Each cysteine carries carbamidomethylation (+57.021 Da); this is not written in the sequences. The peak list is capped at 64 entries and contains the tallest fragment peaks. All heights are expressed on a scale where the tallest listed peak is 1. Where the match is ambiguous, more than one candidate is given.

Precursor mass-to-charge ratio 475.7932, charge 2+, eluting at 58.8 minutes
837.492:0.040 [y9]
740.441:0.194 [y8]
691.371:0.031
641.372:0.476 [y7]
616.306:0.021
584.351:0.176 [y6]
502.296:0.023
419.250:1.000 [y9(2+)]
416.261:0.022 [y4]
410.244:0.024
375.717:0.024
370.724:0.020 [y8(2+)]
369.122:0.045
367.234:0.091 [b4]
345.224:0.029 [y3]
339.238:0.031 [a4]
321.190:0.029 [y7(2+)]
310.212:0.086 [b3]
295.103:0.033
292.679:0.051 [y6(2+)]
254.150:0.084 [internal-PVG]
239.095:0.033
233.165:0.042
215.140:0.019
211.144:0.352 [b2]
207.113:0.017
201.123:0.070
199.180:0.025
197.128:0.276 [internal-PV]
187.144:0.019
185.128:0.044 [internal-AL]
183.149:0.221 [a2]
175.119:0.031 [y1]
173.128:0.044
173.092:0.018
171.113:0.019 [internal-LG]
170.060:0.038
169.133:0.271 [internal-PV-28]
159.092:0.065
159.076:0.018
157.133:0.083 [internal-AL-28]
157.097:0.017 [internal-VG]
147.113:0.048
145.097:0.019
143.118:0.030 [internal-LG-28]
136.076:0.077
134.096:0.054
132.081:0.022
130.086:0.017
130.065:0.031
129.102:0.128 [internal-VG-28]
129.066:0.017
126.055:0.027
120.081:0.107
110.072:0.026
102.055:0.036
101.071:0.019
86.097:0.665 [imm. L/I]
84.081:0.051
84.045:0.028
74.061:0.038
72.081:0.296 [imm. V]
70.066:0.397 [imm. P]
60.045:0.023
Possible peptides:
1) IPVGPAALGR: high
Elemental formula: C43H75N13O11
Calculated mass: 949.5709 Da

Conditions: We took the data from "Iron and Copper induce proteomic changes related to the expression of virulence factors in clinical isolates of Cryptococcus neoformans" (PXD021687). Source organism: Cryptococcus neoformans VNI. Experimental condition: strain: clinical isolate 2807 (VNI); material: cytoplasmic protein extract of yeast cells; medium: minimal medium. Cleaved with trypsin. The peptides were measured on Q Exactive HF.